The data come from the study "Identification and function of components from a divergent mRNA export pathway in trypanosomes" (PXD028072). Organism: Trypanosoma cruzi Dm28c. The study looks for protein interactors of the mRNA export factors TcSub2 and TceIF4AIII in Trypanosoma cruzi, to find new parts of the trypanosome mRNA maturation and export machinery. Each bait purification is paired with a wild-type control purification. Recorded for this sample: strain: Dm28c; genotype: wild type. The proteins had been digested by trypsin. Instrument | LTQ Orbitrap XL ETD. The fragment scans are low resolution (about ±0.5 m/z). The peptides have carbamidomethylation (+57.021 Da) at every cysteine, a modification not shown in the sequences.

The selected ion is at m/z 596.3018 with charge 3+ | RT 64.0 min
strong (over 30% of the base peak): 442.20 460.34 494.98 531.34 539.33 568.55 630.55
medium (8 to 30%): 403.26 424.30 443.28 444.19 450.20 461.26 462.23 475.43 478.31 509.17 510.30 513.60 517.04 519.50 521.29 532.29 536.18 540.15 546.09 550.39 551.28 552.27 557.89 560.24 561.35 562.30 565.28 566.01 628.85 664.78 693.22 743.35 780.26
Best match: GDMVNQQIGDVVAWVR, probability 90%
Elemental formula: C77H123N23O24S
Calculated mass: 1785.8832 Da
Precursor mass error: +0.2 ppm
Matched intensity: 25%
Bond coverage: 4 of 15
Protein match: Prostaglandin F2alpha synthase (TCDM_00059, V5BT91)
Location: 288-303
Precursor neutral mass: 1785.884 Da
Residues whose order the peaks leave open: G1-V4, N5-V11, W14-R16
Peak annotations: y3+ = 460.34, y4+ = 531.34, y5+ = 630.55, y12++ = 693.22, b4+ = 403.26, b12++ = 628.85, y3+ 13C = 461.26, y4+ 13C = 532.29